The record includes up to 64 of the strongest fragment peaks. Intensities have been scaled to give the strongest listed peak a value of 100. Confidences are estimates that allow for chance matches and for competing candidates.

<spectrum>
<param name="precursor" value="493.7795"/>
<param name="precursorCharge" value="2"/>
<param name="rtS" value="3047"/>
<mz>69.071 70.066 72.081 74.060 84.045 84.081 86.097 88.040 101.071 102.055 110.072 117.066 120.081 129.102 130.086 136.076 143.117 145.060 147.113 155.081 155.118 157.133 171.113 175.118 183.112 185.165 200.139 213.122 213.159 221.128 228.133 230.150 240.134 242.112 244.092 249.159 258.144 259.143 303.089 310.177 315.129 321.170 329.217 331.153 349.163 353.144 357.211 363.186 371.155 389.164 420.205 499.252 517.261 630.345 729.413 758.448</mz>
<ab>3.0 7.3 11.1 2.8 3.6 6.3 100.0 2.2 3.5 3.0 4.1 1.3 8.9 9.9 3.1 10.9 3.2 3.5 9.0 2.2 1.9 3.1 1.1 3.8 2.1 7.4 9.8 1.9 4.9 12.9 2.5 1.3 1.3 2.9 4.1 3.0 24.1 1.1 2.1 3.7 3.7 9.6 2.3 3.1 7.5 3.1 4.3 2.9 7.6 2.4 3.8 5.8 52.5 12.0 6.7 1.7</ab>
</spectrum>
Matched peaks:
| m/z | ion |
|---|---|
| 147.113 | y1 |
| 363.186 | y3 |
| 420.205 | y4 |
| 517.261 | y5 |
| 630.345 | y6 |
| 729.413 | y7 |
| 145.060 | b2 |
| 258.144 | b3 |
| 357.211 | b4 |
| 129.102 | y1-H2O |
| 130.086 | y1-NH3 |
| 499.252 | y5-H2O |
| 240.134 | b3-H2O |
| 117.066 | a2 |
| 230.150 | a3 |
| 329.217 | a4 |
| 143.117 | int. GI-CO |
| 155.081 | int. PG |
| 171.113 | int. GI |
| 185.165 | int. IV-CO |
| 213.159 | int. IV |
| 242.112 | int. PGS |
| 371.155 | int. PGSE |
| 70.066 | immonium P |
| 72.081 | immonium V |
| 84.045 | immonium E-H2O |
| 84.081 | immonium K-NH3 |
| 86.097 | immonium L/I |
| 102.055 | immonium E |
First choice: SGIVIPGSEK (prob. 99%)
Mods: none | Elemental formula: C43H75N11O15 | Intensity explained: 72% | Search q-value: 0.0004 | Residues the ladder does not order: S1-G2, S8-E9

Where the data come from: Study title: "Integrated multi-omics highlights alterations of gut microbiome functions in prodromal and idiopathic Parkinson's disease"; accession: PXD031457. Multi-omics study (metagenomics, metatranscriptomics, metabolomics and metaproteomics) of fecal microbiomes from people with Parkinson's disease, people with idiopathic REM sleep behaviour disorder (a prodrome of Parkinson's disease) and healthy controls. These runs are label-free metaproteomics of stool samples, aimed at functional differences of the gut microbiome between the groups. Sample conditions: organism: human gut metagenome; material: feces. Proteolysis: trypsin. Instrument used: Q Exactive HF.